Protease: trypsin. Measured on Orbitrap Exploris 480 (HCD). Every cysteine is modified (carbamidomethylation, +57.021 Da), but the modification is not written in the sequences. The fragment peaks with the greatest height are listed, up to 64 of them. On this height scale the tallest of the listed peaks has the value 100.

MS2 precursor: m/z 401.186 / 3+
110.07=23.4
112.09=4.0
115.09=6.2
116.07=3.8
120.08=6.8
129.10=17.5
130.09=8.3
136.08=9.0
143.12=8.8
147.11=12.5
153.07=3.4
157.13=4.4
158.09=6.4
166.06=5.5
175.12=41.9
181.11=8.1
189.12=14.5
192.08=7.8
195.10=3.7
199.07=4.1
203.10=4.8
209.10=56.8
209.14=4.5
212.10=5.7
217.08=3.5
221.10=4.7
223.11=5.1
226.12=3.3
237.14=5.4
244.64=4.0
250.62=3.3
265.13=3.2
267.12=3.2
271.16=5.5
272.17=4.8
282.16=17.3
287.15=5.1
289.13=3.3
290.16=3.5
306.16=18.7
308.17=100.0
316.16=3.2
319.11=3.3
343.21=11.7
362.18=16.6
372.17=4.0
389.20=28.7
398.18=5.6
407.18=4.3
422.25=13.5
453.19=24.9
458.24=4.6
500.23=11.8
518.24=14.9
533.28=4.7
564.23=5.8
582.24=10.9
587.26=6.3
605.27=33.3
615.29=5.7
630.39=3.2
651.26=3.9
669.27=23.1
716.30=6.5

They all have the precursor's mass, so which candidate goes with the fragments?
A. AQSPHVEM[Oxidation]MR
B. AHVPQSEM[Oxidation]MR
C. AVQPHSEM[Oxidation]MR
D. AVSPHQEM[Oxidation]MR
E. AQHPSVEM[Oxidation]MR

The answer is B.

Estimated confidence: 0.98
What each peak is: {"308.17": "b3", "209.10": "b2", "175.12": "y1", "605.27": "y5-CH4SO", "389.20": "y3-CH4SO", "453.19": "y3", "110.07": "imm. H", "669.27": "y5", "306.16": "y2", "518.24": "y4-CH4SO", "582.24": "y4", "181.11": "a2", "158.09": "y1-NH3", "564.23": "y4-H2O", "237.14": "int(HV)", "533.28": "b5", "209.14": "int(HV-CO)", "199.07": "int(SE-H2O)", "112.09": "imm. R-NH3", "651.26": "y5-H2O", "290.16": "b3-H2O", "217.08": "int(SE)", "226.12": "int(PQ)", "289.13": "y2-NH3"}